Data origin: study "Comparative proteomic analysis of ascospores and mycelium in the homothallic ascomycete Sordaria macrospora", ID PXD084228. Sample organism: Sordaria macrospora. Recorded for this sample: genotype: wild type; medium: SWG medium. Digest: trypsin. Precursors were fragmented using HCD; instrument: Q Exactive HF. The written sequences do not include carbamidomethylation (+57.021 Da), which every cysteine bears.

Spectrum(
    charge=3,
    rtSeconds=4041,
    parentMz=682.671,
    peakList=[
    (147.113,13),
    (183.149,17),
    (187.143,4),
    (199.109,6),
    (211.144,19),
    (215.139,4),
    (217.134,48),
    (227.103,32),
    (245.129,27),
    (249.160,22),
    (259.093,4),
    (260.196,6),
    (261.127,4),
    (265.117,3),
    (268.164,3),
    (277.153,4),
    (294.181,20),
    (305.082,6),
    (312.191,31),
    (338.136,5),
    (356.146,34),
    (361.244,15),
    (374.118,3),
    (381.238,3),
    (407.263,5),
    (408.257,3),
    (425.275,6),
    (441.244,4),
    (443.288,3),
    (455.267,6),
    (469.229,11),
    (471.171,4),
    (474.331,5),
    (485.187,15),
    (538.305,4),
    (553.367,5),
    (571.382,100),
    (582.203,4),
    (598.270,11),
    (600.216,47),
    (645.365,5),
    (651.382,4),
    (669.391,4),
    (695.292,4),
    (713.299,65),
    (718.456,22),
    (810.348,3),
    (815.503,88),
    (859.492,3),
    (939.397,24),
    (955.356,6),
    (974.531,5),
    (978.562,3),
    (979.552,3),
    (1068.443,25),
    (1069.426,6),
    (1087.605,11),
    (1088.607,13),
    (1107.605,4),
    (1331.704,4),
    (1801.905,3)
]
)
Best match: LPEEEDPEEYPFPLTLK
Certainty: confident
Alternatives: none found
Modifications: none
Calculated monoisotopic mass: 2044.9881 Da
Matched intensity: 83%
Bond coverage: 14 of 16
Measured neutral mass: 2044.991 Da
Order not shown by the fragments: L1-P2
Annotated peaks: y1 (147.11) | y2 (260.20) | y3 (361.24) | y4 (474.33) | y5 (571.38) | y6 (718.46) | y7 (815.50) | y7++ (408.26) | y8 (978.56) | y9 (1107.61) | b2 (211.14) | b4 (469.23) | b5 (598.27) | b6 (713.30) | b7 (810.35) | b8 (939.40) | b9 (1068.44) | y5-H2O (553.37) | b6-H2O (695.29) | a2 (183.15) | a3 (312.19) | internal LT-CO (187.14) | internal PE-CO (199.11) | internal LT (215.14) | internal PF-CO (217.13) | internal PE (227.10) | internal PF (245.13) | internal EE (259.09) | internal PEE-H2O (338.14) | internal PEE (356.15) | internal EED (374.12) | internal PLTL (425.28) | internal PFPL (455.27) | internal EEDP (471.17) | internal PEEE (485.19) | internal PEEED (600.22)